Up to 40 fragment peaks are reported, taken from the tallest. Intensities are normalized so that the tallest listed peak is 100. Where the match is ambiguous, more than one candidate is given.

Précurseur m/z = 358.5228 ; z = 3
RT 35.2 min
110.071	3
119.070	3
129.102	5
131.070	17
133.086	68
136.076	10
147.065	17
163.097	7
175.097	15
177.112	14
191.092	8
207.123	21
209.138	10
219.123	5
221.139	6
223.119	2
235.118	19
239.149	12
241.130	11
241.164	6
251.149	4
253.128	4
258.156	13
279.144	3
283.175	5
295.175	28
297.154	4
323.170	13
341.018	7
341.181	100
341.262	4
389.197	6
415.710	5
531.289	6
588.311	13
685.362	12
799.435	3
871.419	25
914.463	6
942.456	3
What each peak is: y5 = 531.289; y6 = 588.311; y7 = 685.362; b2 = 258.156; b3 = 389.197; b8 = 871.419; b9 = 942.456; b2-NH3 = 241.130; b4-NH3(2+) = 235.118; a9 = 914.463
Peptide: TRMPGGRDAL
How sure: 99%
Modifications: none; Molecular formula: C43H76N16O14S; Mass error: +1.7 ppm; Intensity explained: 22%; Source protein: Collagen alpha-1(VI) chain (COL6A1, P12109); Location: 104-113; Protein's organism: Homo sapiens; Observed mass: 1072.547 Da; Order not fixed by the main ion series: T1-R2, G6-D8

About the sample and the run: Sampled organism(s): Homo sapiens. Conditions of this sample: material: primary tumor tissue (colon); clinical group: colorectal adenocarcinoma; extract: HLA class I peptides (W6/32 immunoprecipitation). Peptides analyzed as is, no protease digest. Source instrument: Orbitrap Ascend.